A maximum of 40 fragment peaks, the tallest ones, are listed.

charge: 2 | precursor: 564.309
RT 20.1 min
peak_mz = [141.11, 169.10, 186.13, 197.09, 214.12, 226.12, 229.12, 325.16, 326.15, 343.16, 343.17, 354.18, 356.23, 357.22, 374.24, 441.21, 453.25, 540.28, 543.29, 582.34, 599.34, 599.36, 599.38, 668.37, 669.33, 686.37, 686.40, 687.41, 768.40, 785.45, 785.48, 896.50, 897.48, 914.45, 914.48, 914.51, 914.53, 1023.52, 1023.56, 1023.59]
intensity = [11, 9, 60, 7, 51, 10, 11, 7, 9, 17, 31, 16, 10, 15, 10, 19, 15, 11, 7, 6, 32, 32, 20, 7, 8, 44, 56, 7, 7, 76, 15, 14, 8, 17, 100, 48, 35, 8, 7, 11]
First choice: NVEVSPQQVK
Estimated confidence: confident, 99%
Mods: none
Calculated mass: 1126.5982 Da
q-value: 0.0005
Order taken from the database: N1-V2, P6-Q7, Q8-K10
Ion assignments:
a_2 186.13
b_2-NH3 197.09
b_2 214.12
internal PQ 226.12
b_3-H2O 325.16
b_3-NH3 326.15
b_3 343.16
y_3-H2O 356.23
y_3-NH3 357.22
y_3 374.24
internal SPQQ 441.21
internal PQQV 453.25
y_5-NH3 582.34
y_5 599.36
y_6-H2O 668.37
y_6-NH3 669.33
y_6 686.37
y_7-NH3 768.40
y_7 785.45
y_8-H2O 896.50
y_8-NH3 897.48
y_8 914.48

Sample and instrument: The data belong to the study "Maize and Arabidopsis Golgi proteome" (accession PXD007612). Organisms in this study: Arabidopsis thaliana and Zea mays. The digestion used trypsin. Instrument used: TripleTOF 5600.